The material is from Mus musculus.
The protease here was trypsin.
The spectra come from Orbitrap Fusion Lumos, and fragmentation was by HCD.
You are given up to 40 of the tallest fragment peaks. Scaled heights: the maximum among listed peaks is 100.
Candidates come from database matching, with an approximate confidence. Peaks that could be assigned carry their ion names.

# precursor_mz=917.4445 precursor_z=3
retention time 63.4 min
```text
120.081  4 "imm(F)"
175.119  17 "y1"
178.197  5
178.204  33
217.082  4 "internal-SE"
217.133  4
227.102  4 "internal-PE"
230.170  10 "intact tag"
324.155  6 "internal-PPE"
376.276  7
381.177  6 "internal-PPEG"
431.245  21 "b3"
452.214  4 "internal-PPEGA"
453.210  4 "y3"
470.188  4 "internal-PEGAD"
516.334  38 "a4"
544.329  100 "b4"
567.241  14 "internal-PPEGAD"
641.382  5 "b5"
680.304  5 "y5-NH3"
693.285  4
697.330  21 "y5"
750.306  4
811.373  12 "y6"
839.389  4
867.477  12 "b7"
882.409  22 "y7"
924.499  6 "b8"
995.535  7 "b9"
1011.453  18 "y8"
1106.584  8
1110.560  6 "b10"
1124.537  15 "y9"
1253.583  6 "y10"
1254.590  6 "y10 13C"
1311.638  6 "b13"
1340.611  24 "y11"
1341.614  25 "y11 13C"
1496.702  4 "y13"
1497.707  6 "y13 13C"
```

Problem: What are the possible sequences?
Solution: (tmt)-GSGLPPEGADGSGVSELEANPFYDR
Estimated confidence: 99%